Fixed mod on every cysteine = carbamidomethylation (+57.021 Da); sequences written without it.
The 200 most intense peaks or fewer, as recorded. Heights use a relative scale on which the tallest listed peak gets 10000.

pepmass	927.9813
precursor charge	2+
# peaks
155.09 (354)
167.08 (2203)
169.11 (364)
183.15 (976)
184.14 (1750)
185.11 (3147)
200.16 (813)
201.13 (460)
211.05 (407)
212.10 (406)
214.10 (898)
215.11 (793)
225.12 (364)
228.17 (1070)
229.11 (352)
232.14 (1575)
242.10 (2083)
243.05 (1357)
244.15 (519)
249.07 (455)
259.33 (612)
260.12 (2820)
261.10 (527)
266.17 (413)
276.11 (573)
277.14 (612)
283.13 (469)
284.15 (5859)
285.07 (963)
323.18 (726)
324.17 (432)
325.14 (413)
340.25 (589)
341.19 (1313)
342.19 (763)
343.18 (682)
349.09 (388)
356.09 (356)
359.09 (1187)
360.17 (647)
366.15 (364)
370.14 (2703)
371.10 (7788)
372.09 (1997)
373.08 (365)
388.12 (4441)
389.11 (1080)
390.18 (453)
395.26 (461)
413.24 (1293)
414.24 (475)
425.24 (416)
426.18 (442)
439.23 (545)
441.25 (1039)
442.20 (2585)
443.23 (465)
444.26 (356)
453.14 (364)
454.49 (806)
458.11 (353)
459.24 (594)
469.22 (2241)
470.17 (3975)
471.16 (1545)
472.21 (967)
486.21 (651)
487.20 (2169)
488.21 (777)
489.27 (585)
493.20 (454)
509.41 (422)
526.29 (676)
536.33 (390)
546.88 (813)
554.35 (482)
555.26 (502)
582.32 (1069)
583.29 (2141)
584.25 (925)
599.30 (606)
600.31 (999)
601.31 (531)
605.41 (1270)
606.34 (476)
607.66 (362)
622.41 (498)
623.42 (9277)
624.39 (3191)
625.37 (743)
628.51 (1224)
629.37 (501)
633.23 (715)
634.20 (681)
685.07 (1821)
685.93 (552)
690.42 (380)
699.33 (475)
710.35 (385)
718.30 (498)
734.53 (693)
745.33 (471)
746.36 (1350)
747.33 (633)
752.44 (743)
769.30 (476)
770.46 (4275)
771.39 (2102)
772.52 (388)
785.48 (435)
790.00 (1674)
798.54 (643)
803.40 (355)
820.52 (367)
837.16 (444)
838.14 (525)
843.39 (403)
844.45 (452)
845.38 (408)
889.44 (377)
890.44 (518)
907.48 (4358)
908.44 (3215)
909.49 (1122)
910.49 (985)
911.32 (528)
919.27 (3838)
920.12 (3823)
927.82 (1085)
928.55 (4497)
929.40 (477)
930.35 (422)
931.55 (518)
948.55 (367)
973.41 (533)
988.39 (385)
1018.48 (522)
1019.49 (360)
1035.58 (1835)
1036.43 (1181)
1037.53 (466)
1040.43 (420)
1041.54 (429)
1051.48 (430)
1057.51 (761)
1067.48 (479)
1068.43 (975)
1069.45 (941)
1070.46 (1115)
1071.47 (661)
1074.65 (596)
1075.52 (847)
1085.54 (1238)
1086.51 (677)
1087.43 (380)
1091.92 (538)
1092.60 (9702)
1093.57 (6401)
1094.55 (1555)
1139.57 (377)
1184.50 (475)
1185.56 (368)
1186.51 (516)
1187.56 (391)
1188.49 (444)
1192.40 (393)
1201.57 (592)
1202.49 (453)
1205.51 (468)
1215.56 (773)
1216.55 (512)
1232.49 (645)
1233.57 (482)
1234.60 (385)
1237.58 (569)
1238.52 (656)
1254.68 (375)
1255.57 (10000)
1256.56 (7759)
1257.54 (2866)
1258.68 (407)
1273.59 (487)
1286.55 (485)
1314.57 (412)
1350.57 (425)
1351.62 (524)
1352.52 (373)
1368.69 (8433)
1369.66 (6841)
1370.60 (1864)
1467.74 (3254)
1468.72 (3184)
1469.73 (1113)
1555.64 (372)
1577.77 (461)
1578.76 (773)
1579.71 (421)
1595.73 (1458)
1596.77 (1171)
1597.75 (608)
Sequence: QMQVLYGQHFPIEVR(+10.01)
How sure: 0.99
Calculated monoisotopic mass: 1853.9486 Da; Precursor mass error: -0.3 ppm; Bond coverage: 13 of 14; Source protein: Signal transducer and activator of transcription 5A (STAT5A, P42229); Protein positions: 17-31; Species: Homo sapiens; Observed mass: 1853.948 Da
Fragment assignments:
185.11	y1
284.15	y2
413.24	y3
526.29	y4
623.42	y5
770.46	y6
907.48	y7
454.49	y7++
1035.58	y8
1092.60	y9
546.88	y9++
1255.57	y10
628.51	y10++
1368.69	y11
685.07	y11++
1467.74	y12
1595.73	y13
260.12	b2
388.12	b3
487.20	b4
600.31	b5
1085.54	b9
1232.49	b10
167.08	y1-H2O
266.17	y2-H2O
605.41	y5-H2O
752.44	y6-H2O
889.44	y7-H2O
890.44	y7-NH3
1018.48	y8-NH3
1074.65	y9-H2O
1075.52	y9-NH3
1237.58	y10-H2O
242.10	b2-H2O
370.14	b3-H2O
371.10	b3-NH3
469.22	b4-H2O
470.17	b4-NH3
582.32	b5-H2O
583.29	b5-NH3
745.33	b6-H2O
746.36	b6-NH3
803.40	b7-NH3
1067.48	b9-H2O
1068.43	b9-NH3
1215.56	b10-NH3
232.14	a2
459.24	a4
919.27	precursor-H2O++
372.09	b3-NH3 M+1
389.11	b3 M+1
414.24	y3 M+1
471.16	b4-NH3 M+1
488.21	b4 M+1
584.25	b5-NH3 M+1
624.39	y5 M+1
747.33	b6-NH3 M+1
771.39	y6 M+1
908.44	y7 M+1
1019.49	y8-NH3 M+1
1036.43	y8 M+1
1086.51	b9 M+1
1093.57	y9 M+1
1216.55	b10-NH3 M+1
1233.57	b10 M+1
1256.56	y10 M+1
1369.66	y11 M+1
1468.72	y12 M+1
1596.77	y13 M+1

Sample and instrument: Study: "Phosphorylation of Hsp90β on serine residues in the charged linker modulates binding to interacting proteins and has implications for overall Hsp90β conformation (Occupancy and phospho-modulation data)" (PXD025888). The sample was sourced from Homo sapiens. Spectrometer: Orbitrap Fusion. Fragment m/z values are accurate only to about 0.5.